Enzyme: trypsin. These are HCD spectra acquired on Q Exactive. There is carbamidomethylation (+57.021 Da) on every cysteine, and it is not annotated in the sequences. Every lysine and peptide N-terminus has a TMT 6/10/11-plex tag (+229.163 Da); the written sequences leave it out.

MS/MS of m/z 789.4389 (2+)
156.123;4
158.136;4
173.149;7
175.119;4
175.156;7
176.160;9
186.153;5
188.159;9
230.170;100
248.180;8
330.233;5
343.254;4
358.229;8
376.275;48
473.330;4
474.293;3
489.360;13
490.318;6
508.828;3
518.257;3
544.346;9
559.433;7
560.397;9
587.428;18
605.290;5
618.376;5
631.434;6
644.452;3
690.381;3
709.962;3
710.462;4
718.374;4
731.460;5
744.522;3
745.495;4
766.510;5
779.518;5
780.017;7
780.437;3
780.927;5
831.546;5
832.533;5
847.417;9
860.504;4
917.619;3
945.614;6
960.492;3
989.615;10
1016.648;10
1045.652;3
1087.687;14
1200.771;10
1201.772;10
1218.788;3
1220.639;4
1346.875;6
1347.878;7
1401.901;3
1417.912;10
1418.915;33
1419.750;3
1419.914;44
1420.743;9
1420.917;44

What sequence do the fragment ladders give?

The neutral mass of the precursor (m/z 789.4389, 2+) is 1576.863 Da.

y ladder from the C-terminus, baseline water + proton = 19.018:
y1 376.275: +357.257 = K(+229.16)
y2 490.318: +114.043 = N
y3 618.376: +128.058 = Q
y4 731.460: +113.084 = L/I
y5 860.504: +129.044 = E
y? 1220.639: +360.135 = a gap (residues unknown)
The gap from the last y ion to the whole peptide (MH+) is 357.23, which corresponds to Q with the terminal +229.16

Starting from a proton (1.007), the b series reads from the N-terminus:
b1 358.229: +357.222 = Q with the terminal +229.16
b2 518.257: +160.028 = C(+57.02)
b3 605.290: +87.033 = S
b4 718.374: +113.084 = L/I
b5 847.417: +129.043 = E
b6 960.492: +113.075 = L/I
From the final b ion to the whole peptide (MH+ minus water): 599.37 = a gap (residues unknown)

The sequence assigned to this spectrum is QCSIEIQNK, and its computed mass is 1576.865 Da. The mass differences alone cannot distinguish L from I.

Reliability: 0.99
Interpreted peaks:
230.170  whole tag
330.233  a1
358.229  b1
376.275  y1
490.318  y2
518.257  b2
605.290  b3
618.376  y3
690.381  a4
718.374  b4
731.460  y4
780.437  precursor-H2O++
780.927  precursor-NH3++
847.417  b5
860.504  y5
960.492  b6
1220.639  y8